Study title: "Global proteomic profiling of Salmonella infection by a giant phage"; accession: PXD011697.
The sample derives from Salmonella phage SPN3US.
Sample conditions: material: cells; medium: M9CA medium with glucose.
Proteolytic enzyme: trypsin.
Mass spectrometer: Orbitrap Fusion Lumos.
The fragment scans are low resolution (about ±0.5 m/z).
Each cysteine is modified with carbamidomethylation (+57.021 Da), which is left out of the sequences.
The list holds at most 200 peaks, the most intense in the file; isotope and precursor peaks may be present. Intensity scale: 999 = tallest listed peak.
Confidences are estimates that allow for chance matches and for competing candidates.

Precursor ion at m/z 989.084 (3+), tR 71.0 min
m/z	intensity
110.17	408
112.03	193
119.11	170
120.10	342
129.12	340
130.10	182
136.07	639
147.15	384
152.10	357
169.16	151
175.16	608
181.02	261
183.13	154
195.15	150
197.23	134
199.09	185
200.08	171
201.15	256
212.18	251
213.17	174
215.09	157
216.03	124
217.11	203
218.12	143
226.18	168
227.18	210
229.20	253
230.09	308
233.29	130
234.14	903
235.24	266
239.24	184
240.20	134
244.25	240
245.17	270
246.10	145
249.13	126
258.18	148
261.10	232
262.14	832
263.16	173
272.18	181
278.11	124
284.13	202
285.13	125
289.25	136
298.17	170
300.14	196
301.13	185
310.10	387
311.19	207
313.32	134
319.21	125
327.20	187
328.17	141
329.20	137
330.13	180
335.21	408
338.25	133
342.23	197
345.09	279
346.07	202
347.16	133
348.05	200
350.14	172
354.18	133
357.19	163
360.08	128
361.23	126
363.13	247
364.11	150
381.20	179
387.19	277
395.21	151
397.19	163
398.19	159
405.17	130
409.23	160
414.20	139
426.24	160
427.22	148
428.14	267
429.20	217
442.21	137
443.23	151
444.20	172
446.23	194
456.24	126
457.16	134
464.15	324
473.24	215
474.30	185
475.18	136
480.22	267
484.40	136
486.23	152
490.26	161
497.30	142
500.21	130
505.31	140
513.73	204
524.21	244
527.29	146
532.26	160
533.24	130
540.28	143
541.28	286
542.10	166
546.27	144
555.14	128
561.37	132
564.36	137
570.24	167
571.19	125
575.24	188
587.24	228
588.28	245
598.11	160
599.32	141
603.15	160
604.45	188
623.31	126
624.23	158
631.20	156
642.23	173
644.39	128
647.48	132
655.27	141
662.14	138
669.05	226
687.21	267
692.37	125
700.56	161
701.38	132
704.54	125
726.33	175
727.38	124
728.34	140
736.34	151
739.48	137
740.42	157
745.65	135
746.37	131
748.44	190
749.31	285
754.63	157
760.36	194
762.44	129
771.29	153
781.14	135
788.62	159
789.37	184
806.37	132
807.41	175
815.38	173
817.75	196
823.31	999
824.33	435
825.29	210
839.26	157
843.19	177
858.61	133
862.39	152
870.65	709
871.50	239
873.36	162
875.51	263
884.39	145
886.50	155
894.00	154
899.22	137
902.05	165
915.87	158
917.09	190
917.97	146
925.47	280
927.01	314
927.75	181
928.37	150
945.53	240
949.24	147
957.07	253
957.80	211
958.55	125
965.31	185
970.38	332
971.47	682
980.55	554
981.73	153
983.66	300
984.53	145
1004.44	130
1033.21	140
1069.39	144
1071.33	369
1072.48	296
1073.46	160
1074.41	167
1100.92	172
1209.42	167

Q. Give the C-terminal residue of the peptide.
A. Arginine, i.e. R.

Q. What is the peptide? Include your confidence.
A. NFTQCDSM(ox)LIGADCGAHTFPYVECR 99%

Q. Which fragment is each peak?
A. 823.31 -> y6+ | 234.14 -> a2+ | 262.14 -> b2+ | 870.65 -> y15++ | 136.07 -> Y immonium | 175.16 -> y1+ | 824.33 -> y6+ iso1 | 110.17 -> H immonium | 335.21 -> y2+ | 1071.33 -> y8+ | 120.10 -> F immonium | 970.38 -> y7+ | 464.15 -> y3+ | 927.01 -> y16++ | 1072.48 -> y8+ iso1 | 363.13 -> b3+ | 726.33 -> y5+

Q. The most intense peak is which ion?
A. The annotation at m/z 823.31 is y6+, which stands for the last 6 residues (PYVECR), charge 1+.